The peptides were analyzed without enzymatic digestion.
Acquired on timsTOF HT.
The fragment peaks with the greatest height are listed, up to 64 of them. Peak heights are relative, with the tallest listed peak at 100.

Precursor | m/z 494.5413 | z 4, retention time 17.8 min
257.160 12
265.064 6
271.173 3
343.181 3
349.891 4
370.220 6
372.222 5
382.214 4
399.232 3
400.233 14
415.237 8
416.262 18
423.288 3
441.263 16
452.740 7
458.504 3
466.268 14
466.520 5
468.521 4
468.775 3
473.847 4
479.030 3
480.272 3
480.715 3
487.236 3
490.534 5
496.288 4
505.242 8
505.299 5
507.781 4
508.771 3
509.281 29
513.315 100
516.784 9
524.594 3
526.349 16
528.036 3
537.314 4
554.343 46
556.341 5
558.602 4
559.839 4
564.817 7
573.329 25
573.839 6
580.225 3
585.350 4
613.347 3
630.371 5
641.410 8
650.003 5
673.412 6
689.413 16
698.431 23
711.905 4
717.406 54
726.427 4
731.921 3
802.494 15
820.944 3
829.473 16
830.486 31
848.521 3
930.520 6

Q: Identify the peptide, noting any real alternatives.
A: NVRALYIKSTMGKPQRL
Confidence in the match: near certain
Other possibilities: none

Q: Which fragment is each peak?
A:
m/z 416.26: y3
m/z 513.32: y4
m/z 257.16: y4(2+)
m/z 641.41: y5
m/z 698.43: y6
m/z 829.47: y7
m/z 415.24: y7(2+)
m/z 930.52: y8
m/z 509.28: y9(2+)
m/z 573.33: y10(2+)
m/z 370.22: b3
m/z 441.26: b4
m/z 554.34: b5
m/z 717.41: b6
m/z 830.49: b7
m/z 573.84: b10(2+)
m/z 731.92: b13(2+)
m/z 271.17: y2-NH3
m/z 399.23: y3-NH3
m/z 496.29: y4-NH3
m/z 564.82: y10-NH3(2+)
m/z 537.31: b5-NH3
m/z 526.35: a5
m/z 689.41: a6
m/z 802.49: a7

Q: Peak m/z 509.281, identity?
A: Identity of m/z 509.281: y9(2+) - the last 9 residues (STMGKPQRL), charge 2+.

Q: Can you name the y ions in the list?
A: y3, y4, y5, y6, y7, y8, y9 and y10.

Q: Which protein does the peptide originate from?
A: Large ribosomal subunit protein uL1 (Rpl10a, P53026), residues 200 to 216.